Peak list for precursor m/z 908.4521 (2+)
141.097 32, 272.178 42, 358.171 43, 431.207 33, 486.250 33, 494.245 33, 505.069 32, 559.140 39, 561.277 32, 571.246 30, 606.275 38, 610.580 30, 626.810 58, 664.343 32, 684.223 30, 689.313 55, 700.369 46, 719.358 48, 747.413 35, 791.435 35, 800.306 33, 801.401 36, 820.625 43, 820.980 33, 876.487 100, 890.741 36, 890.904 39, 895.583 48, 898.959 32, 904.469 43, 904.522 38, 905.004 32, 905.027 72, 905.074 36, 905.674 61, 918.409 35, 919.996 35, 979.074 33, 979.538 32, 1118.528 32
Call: MQADGLIVEDAAPEGATK
Match confidence: tentative
Other possibilities: M[+15.9949]TTRSPASSTRSTMGTK (speculative)
Precursor neutral mass: 1814.890 Da
Peak labels, taking the likeliest candidate: no assignments

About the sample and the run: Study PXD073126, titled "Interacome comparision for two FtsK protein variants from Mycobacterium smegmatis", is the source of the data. The sample originates from Mycolicibacterium smegmatis MKD8. Cells at OD600 0.8 were lysed by sonication and subjected to HaloTag magnetic bead pull-down, then on-bead trypsin digestion and STAGE-tip desalting. NanoLC C18 40 min gradient on a Synapt XS, ESI+ ion mobility DDA (HDDDA). Conditions of this sample: material: cell lysate; genotype: N-terminally truncated FtsK-HaloTag (sFtsK-HT); time: exponential phase (OD600 about 0.8); extract: HaloTag affinity pull-down, on-bead tryptic digest. The proteins had been digested by trypsin. The instrument in this experiment was Synapt XS.